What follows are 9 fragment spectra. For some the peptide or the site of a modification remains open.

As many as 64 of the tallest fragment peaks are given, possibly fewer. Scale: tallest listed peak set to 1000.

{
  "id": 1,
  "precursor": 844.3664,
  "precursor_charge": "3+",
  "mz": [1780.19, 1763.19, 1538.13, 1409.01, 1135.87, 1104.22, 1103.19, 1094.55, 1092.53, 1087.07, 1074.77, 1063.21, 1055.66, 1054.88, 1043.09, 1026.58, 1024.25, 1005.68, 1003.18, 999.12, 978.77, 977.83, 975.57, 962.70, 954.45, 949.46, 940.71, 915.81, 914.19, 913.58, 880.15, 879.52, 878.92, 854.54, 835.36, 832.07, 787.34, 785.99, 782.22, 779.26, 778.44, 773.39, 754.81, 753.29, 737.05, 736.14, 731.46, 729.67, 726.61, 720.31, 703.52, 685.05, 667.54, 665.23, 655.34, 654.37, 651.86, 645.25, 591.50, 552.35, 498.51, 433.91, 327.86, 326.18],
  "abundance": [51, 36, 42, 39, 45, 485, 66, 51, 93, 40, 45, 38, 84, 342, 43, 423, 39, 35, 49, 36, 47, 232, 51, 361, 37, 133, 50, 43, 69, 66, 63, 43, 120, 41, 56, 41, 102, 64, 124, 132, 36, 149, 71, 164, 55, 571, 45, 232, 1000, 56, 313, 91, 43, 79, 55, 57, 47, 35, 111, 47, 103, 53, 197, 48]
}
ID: ASS[Phospho]PGGAS[Phospho]ALDEFGEEPDIRPLR - 0.70; else AS[Phospho]SPGGAS[Phospho]ALDEFGEEPDIRPLR - 0.30
Localization is not certain.
Annotation (first sequence):
* 736.14 = y20 3+
* 1026.58 = y18 2+
* 962.70 = y16 2+
* 1054.88 = y19 2+
* 977.83 = y18-H3PO4 2+
* 729.67 = y12 2+
* 327.86 = y5 2+
* 949.46 = y17-H3PO4 2+
* 878.92 = y15 2+
* 591.50 = y10 2+
* 498.51 = y8 2+
* 787.34 = y13 2+
* 685.05 = y18 3+
* 913.58 = y16-H3PO4 2+
* 654.37 = y5
* 433.91 = y7 2+
* 1094.55 = y20-H2O 2+
* 326.18 = b3

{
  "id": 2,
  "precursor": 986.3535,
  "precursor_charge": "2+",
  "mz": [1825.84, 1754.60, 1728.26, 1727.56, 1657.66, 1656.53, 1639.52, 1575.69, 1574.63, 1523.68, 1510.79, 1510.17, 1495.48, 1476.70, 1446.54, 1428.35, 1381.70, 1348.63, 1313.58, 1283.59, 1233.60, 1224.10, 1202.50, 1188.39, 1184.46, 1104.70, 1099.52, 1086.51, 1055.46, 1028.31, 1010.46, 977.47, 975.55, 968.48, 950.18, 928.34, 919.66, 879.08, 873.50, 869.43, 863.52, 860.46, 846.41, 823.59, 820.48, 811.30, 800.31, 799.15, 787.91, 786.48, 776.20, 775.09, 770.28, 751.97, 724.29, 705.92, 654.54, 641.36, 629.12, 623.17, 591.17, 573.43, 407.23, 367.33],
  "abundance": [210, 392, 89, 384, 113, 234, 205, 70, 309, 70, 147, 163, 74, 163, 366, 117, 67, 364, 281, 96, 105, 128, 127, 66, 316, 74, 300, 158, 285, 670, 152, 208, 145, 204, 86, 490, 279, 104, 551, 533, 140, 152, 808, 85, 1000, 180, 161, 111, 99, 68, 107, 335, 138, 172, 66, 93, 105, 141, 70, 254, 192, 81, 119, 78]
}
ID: AYYGADEEEAS[Phospho]DEEDAK - 0.99
Backbone bonds with an ion: 12 of 16
Annotation:
* 820.48 = y15-H3PO4 2+
* 846.41 = y8-H3PO4
* 1028.31 = b9
* 873.50 = y7
* 869.43 = y15 2+
* 1754.60 = b15
* 1727.56 = b16-H3PO4
* 1446.54 = y12
* 1348.63 = y12-H3PO4
* 1574.63 = y14
* 1099.52 = b10
* 1055.46 = y9-H2O
* 1313.58 = y11-H2O
* 623.17 = b6-H2O
* 1656.53 = b15-H3PO4
* 1825.84 = b16
* 977.47 = prec-H2O 2+
* 1639.52 = b14
* 591.17 = y5
* 1476.70 = y14-H3PO4
* 1010.46 = b9-H2O
* 860.46 = y15-H2O 2+
* 1510.79 = b13
* 975.55 = y9-H3PO4
* 641.36 = b6
* 770.28 = b7
* 1202.50 = y10
* 1657.66 = b15-H3PO4 isotope
* 1233.60 = y11-H3PO4
* 787.91 = y14 2+
* 1283.59 = b12-H3PO4
* 573.43 = y5-H2O
* 1104.70 = y10-H3PO4
* 1575.69 = y14 isotope
* 1381.70 = b12

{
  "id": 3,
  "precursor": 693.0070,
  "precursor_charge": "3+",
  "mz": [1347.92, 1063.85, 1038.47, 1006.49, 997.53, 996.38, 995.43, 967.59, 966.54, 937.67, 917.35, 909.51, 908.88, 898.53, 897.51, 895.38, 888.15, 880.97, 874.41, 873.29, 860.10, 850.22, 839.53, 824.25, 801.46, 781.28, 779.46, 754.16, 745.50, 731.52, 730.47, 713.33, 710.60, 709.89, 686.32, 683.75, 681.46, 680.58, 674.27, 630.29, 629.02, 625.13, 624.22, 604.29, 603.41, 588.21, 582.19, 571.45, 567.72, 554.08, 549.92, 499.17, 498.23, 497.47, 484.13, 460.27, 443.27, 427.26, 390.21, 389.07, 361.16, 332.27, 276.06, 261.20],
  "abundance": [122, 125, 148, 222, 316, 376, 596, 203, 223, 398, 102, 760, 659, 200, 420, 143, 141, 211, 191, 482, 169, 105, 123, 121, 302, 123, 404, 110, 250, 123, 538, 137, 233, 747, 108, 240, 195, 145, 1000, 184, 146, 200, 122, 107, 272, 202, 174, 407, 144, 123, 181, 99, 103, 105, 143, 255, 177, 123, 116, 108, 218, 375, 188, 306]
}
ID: S[Phospho]PSTAAAIAGVGAAAAAAQQAGGK - 0.60; else SPST[Phospho]AAAIAGVGAAAAAAQQAGGK - 0.15; else SPS[Phospho]TAAAIAGVGAAAAAAQQAGGK - 0.15
Localization is not certain.
Annotation (first sequence):
* 674.27 = b16 2+
* 709.89 = b17 2+
* 908.88 = b21 2+
* 730.47 = y8
* 873.29 = b20 2+
* 779.46 = b8
* 937.67 = b22 2+
* 332.27 = y4
* 261.20 = y3
* 801.46 = y9
* 603.41 = b14 2+
* 460.27 = y5
* 745.50 = b18 2+
* 1006.49 = b11
* 588.21 = y6
* 681.46 = b8-H3PO4
* 443.27 = y5-NH3
* 860.10 = b21-H3PO4 2+
* 567.72 = b13 2+
* 731.52 = y8 isotope
* 917.35 = b23-H3PO4 2+

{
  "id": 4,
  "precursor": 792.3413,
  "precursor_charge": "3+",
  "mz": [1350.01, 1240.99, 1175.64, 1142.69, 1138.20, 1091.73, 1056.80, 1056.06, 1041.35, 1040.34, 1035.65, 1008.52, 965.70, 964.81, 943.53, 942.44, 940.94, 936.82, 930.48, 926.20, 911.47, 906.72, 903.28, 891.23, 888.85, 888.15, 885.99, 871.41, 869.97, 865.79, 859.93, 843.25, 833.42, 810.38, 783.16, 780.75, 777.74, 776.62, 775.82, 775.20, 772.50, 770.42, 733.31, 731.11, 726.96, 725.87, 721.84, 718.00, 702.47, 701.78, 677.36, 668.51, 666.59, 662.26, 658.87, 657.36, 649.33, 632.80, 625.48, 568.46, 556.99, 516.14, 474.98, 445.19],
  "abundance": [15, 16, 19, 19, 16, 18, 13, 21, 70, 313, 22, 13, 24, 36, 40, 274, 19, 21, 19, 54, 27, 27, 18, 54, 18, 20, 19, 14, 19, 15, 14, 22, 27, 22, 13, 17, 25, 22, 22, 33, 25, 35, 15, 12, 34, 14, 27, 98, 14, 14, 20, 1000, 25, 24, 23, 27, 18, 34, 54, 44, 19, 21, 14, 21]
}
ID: S[Phospho]TDDEELAVAEDPM[Oxidation]FLAAQAR - 0.55; else ST[Phospho]DDEELAVAEDPM[Oxidation]FLAAQAR - 0.35
Localization is not certain.
Annotation (first sequence):
* 668.51 = y12 2+
* 1040.34 = b9
* 942.44 = b9-H3PO4
* 718.00 = y13 2+ or b13-H2O 2+
* 1041.35 = b9 isotope
* 568.46 = y10 2+
* 943.53 = b9-H3PO4 isotope
* 726.96 = b13 2+
* 632.80 = y11 2+
* 843.25 = b8-H3PO4
* 445.19 = y4
* 516.14 = y5

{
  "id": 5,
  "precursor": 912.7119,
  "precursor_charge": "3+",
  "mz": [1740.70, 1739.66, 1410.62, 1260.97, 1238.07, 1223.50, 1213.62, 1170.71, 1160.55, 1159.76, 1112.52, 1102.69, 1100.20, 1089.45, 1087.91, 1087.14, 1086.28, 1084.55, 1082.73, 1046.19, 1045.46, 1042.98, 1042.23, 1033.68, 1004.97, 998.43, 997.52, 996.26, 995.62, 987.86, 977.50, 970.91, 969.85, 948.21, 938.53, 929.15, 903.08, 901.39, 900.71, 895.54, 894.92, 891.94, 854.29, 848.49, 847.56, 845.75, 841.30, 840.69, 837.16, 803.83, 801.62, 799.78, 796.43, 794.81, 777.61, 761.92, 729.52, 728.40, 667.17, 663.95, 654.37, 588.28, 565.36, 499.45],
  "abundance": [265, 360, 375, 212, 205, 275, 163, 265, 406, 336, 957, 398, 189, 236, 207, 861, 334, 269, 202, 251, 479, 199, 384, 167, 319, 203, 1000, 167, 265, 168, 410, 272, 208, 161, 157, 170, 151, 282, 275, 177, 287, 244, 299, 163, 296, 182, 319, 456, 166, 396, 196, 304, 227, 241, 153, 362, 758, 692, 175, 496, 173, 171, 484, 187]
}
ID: EADGPALEDDS[Phospho]TEITDPTAYFENR - 0.60; else EADGPALEDDST[Phospho]EITDPTAYFENR - 0.40
Localization is not certain.
Annotation (first sequence):
* 997.52 = y8
* 1112.52 = y9
* 728.40 = y5
* 663.95 = y11 2+
* 565.36 = y4
* 977.50 = y16 2+
* 803.83 = b15-H2O 2+
* 1042.23 = y17 2+
* 1410.62 = b13
* 1739.66 = b16
* 1086.28 = b20 2+
* 1004.97 = b19 2+
* 1740.70 = b16 isotope
* 969.85 = b18 2+
* 998.43 = y8 isotope
* 499.45 = y8 2+
* 654.37 = b7
* 1213.62 = y10

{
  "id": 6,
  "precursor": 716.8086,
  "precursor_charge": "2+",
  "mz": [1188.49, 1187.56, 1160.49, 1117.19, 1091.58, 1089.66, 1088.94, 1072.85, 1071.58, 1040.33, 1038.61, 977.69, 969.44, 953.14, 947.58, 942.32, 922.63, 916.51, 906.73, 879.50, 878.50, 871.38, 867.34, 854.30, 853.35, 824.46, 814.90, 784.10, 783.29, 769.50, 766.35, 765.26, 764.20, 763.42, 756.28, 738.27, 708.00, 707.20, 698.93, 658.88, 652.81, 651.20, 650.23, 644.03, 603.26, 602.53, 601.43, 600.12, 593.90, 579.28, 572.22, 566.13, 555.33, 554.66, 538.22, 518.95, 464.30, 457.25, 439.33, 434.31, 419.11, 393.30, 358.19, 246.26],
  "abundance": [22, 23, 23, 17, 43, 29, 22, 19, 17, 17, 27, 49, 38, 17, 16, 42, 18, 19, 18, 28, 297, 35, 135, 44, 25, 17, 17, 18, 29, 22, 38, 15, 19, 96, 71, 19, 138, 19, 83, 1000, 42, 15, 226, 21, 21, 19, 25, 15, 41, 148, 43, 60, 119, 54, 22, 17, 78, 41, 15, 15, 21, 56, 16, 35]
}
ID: S[Phospho]SSNVDLADAFAR - 0.55; else SS[Phospho]SNVDLADAFAR - 0.30; else SSS[Phospho]NVDLADAFAR - 0.10
Localization is not certain.
Annotation (first sequence):
* 878.50 = y8
* 650.23 = y6
* 579.28 = y5
* 708.00 = prec-H2O 2+
* 555.33 = b5
* 763.42 = y7
* 464.30 = y4
* 756.28 = b8-H3PO4
* 393.30 = y3
* 854.30 = b8
* 1091.58 = y10
* 572.22 = b6-H3PO4
* 942.32 = b10-H3PO4
* 457.25 = b5-H3PO4
* 969.44 = b9
* 766.35 = b7-NH3
* 871.38 = b9-H3PO4
* 246.26 = y2
* 783.29 = b7
* 1089.66 = b11-H3PO4
* 879.50 = y8 isotope
* 1160.49 = b12-H3PO4
* 1187.56 = b11
* 538.22 = b5-NH3
* 784.10 = b7 isotope
* 358.19 = b4-H3PO4
* 651.20 = y6 isotope

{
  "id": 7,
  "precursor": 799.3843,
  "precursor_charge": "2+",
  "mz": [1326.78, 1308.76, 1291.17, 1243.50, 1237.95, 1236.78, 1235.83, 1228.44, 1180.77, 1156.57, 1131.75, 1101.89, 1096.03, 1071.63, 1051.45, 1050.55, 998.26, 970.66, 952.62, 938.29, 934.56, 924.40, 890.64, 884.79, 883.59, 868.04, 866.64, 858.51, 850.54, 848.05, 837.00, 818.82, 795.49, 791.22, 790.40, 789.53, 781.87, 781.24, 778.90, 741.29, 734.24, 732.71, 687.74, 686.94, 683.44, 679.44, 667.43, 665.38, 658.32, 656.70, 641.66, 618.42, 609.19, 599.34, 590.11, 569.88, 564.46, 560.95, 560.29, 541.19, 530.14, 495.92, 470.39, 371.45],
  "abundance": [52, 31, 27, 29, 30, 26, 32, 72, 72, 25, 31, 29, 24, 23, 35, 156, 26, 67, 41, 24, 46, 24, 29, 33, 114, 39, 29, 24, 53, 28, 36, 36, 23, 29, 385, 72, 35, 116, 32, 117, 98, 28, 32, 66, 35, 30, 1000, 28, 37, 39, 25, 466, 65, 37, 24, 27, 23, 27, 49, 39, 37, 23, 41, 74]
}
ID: YTPSVS[Phospho]PSASAVVPR - 0.90; else YTPSVSPSAS[Phospho]AVVPR - 0.05
Localization is not certain.
Backbone bonds with an ion: 7 of 14
Annotation (first sequence):
* 667.43 = y13 2+
* 618.42 = y13-H3PO4 2+
* 790.40 = prec-H2O 2+
* 1050.55 = y10
* 883.59 = y9
* 371.45 = y3
* 970.66 = b9
* 1326.78 = b13
* 470.39 = y4
* 952.62 = y10-H3PO4
* 1051.45 = y10 isotope
* 884.79 = y9 isotope
* 1235.83 = y13-H3PO4
* 1308.76 = b13-H2O
* 866.64 = y9-NH3

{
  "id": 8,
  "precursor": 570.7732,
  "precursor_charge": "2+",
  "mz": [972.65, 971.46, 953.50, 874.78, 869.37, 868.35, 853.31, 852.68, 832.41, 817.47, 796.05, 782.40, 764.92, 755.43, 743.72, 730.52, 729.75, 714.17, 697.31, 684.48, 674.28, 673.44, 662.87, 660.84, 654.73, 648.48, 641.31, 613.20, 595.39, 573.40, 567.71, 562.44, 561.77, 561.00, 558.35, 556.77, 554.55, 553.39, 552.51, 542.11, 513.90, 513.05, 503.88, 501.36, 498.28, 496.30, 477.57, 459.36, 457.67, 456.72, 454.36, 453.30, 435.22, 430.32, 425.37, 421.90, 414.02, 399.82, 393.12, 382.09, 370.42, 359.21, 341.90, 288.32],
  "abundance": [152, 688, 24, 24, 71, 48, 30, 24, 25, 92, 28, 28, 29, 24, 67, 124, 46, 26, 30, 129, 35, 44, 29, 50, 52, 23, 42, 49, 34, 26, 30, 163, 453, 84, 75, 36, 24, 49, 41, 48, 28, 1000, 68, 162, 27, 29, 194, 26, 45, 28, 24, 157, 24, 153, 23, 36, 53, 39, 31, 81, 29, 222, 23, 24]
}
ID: VS[Phospho]GSGTAAAALR - 0.90; else VSGS[Phospho]GTAAAALR - 0.10
Localization is not certain.
Backbone bonds with an ion: 7 of 11
Annotation (first sequence):
* 561.77 = prec-H2O 2+
* 359.21 = y3
* 501.36 = y5
* 430.32 = y4
* 684.48 = b9-H3PO4
* 730.52 = y8
* 817.47 = y9
* 673.44 = y7
* 393.12 = b4-H2O
* 853.31 = b10
* 782.40 = b9
* 288.32 = y2
* 755.43 = b10-H3PO4

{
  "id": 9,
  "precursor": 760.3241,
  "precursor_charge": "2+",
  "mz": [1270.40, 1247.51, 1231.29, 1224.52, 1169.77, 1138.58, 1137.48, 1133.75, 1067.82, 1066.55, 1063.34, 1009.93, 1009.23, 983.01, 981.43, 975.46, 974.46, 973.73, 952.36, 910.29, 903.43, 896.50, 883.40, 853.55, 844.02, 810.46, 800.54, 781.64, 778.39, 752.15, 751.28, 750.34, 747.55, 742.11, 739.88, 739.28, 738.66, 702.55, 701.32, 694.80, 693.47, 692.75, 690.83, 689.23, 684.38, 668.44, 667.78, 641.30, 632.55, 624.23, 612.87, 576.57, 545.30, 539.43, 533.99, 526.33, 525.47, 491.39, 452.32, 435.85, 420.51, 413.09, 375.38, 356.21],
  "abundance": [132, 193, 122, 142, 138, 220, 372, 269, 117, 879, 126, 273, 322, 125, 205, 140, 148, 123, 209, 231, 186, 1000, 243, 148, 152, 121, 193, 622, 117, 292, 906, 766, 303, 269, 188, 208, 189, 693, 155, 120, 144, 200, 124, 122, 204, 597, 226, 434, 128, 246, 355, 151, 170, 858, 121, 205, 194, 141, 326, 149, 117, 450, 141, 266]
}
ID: S[Phospho]AGSAGIDIESYGGR - 0.60; else SAGS[Phospho]AGIDIESYGGR - 0.35
Localization is not certain.
Annotation (first sequence):
* 896.50 = y8
* 751.28 = prec-H2O 2+
* 1066.55 = y10
* 539.43 = y5
* 781.64 = y7
* 668.44 = y6
* 413.09 = b6-H3PO4
* 641.30 = b8-H3PO4 or y13 2+
* 1137.48 = y11
* 612.87 = y12 2+
* 452.32 = y4
* 1009.23 = y9
* 356.21 = b5-H3PO4
* 624.23 = b7
* 883.40 = b10-H3PO4
* 1138.58 = y11 isotope
* 739.28 = b8
* 981.43 = b10
* 526.33 = b7-H3PO4
* 1247.51 = b14-H3PO4
* 1224.52 = y12
* 533.99 = y10 2+

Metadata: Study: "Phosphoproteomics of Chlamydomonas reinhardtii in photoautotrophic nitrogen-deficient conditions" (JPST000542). Enzymatic digestion was performed using trypsin. The mass spectrometer used for acquisition was LTQ Orbitrap. MS2 resolution: low (0.5 m/z tolerance).